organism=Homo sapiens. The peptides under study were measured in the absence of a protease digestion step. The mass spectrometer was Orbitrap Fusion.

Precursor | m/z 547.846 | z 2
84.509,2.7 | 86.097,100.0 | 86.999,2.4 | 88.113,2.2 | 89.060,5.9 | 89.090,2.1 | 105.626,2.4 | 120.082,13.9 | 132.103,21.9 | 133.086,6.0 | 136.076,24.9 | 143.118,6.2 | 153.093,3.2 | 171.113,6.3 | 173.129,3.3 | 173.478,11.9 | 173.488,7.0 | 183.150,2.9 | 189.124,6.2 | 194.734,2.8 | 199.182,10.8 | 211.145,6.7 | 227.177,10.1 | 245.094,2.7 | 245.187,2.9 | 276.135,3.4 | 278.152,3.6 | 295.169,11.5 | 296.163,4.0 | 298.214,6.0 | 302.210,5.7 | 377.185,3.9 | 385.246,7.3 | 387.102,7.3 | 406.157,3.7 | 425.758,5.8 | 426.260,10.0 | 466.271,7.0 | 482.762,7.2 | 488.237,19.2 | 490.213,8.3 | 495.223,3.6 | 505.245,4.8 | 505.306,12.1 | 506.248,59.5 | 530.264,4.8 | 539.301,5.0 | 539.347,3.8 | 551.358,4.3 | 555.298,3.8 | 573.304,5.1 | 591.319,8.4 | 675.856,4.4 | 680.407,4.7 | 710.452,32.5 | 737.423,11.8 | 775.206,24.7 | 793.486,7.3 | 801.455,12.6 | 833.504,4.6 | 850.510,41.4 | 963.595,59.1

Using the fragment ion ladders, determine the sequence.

The precursor m/z of 547.846 at charge 2+ translates to a neutral mass of 1093.677 Da.

y series, read from the C-terminus, starting from water plus a proton (19.018):
y1 132.103: +113.085 = L/I
y2 245.187: +113.084 = L/I
y3 302.210: +57.023 = G
y 710.452: +408.242 = an open gap
MH+ minus the last y ion: 384.23 = an open gap

b ions, from the N-terminus, starting at a proton (1.007):
b2 227.177: +226.170 = perhaps L/I + L/I
b3 298.214: +71.037 = A
b4 385.246: +87.032 = S
b 680.407: +295.161 = an open gap
b 793.486: +113.079 = L/I
b 850.510: +57.024 = G
b 963.595: +113.085 = L/I
The gap from the last b ion to the whole peptide (MH+, less water) is 113.08, which corresponds to L/I

Reading, N- to C-terminus: [226.170 Da]AS[295.161 Da]LGLL (unresolved stretches are given as masses). Each L may be isoleucine.

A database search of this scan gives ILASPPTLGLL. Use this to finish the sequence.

226.170: IL, 226.168 by calculation
295.161: PPT, 295.153 by calculation
Whole peptide: calculated 1093.675 Da, measured 1093.677.

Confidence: confident
What each peak is: 86.097 imm. L/I, 132.103 y1, 143.118 int. LG-CO, 171.113 int. LG, 199.182 a2, 227.177 b2, 245.187 y2, 278.152 int. PPT-H2O, 296.163 int. PPT, 298.214 b3, 302.210 y3, 385.246 b4, 466.271 int. PPTLG, 680.407 b7, 710.452 y7, 793.486 b8, 850.510 b9, 963.595 b10